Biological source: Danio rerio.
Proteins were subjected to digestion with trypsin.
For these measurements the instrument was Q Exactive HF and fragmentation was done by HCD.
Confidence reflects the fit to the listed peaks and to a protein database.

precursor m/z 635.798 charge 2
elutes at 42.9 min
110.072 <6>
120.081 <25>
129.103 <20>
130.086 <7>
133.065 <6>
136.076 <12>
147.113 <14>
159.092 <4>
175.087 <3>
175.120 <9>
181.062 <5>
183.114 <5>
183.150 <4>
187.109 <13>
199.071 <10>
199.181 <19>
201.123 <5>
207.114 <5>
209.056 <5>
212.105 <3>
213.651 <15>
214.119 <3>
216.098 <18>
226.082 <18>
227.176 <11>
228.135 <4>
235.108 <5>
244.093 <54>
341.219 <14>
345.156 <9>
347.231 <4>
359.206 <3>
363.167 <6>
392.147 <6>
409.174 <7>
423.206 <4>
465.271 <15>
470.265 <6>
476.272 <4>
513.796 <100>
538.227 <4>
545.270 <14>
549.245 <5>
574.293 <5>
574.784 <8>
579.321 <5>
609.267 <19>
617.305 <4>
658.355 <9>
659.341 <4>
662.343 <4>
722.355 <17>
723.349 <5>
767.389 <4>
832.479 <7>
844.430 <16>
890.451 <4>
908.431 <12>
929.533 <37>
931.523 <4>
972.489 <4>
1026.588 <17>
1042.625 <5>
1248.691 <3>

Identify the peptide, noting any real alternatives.
FSQWIADTM(ox)R, 99%

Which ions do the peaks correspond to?
ion	m/z
immonium F	120.08
immonium W	159.09
y1+	175.12
a2+	207.11
b2+	235.11
b3-H2O+	345.16
y3-CH4SO+	359.21
b3+	363.17
y3+	423.21
y4+	538.23
y5-CH4SO+	545.27
b4+	549.25
y5+	609.27
y6-CH4SO+	658.36
b5+	662.34
y6+	722.36
y7-CH4SO+	844.43
y7+	908.43
y8-CH4SO+	972.49

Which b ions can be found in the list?
b2, b3, b4 and b5.

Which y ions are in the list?
y1, y3, y4, y5, y6 and y7.

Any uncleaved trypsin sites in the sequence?
Count: 0.